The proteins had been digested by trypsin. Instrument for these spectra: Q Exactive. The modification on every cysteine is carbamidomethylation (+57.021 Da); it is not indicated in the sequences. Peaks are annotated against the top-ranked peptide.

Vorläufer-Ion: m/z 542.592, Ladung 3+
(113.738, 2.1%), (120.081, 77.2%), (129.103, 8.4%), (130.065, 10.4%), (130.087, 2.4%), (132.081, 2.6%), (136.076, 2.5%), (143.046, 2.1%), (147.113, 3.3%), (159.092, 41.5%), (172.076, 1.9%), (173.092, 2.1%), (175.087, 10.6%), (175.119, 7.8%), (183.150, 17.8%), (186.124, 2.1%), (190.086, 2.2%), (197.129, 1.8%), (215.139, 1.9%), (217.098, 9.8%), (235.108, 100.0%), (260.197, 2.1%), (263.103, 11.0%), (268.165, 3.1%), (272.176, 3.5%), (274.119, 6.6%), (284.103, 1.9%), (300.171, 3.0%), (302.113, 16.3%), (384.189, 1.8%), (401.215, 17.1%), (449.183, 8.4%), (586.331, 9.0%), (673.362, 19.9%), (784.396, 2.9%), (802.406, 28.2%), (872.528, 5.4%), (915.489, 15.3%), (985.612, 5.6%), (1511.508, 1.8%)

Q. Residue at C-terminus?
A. R = arginine.

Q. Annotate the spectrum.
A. 175.12 [y1 +R] | 401.22 [y3 +PE] | 586.33 [y5 +GK] | 673.36 [y6 +S] | 802.41 [y7 +E] | 915.49 [y8 +L] | 263.10 [b2 +DF] | 384.19 [y3-NH3] | 784.40 [y7-H2O] | 235.11 [a2] | 186.12 [internal-GK] | 272.18 [internal-WL-CO] | 274.12 [internal-DW-CO] | 300.17 [internal-WL] | 302.11 [internal-DW] | 449.18 [internal-FDW] | 120.08 [immonium F] | 159.09 [immonium W]

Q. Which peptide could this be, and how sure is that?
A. DFFDWLESGKPER 99%

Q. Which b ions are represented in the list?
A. b2.

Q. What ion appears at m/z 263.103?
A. Assignment for m/z 263.103: b2, i.e. the first 2 residues (DF), charge 1+.